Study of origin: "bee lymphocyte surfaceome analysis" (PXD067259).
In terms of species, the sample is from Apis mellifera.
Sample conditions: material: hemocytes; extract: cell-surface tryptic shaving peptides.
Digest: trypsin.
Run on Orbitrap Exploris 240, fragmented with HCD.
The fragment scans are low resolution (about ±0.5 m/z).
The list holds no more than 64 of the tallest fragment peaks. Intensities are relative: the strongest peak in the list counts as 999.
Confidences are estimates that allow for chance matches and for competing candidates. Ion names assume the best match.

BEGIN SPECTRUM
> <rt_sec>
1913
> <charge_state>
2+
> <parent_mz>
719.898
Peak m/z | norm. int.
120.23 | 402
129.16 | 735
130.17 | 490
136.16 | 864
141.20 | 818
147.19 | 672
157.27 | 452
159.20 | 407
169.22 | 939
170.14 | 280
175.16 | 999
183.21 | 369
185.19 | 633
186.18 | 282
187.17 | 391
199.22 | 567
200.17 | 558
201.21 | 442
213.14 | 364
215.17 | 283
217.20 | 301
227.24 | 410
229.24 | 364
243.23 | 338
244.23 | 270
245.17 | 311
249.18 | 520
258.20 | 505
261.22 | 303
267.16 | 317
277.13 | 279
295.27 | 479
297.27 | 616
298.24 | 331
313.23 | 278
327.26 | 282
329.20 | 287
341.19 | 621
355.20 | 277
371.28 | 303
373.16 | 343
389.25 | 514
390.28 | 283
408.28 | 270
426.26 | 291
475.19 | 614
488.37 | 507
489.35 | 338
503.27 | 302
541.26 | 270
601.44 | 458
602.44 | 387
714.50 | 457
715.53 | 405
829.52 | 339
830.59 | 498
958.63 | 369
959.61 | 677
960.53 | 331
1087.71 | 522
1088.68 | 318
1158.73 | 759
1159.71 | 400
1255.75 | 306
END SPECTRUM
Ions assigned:
175.16 → y1+
389.25 → y3+
488.37 → y4+
601.44 → y5+
714.50 → y6+
829.52 → y7+
958.63 → y8+
185.19 → b2+
157.27 → a2+
Peptide: IAPAQEDLLVVDR
Posterior probability: 90%
Modified residues: none; Share of listed intensity explained: 17%; Cleavages seen: 8 of 12; From protein: DnaJ homolog subfamily C member 3 (LOC413441, A0A7M7LPI2); Position in protein: 137-149; Species: Apis mellifera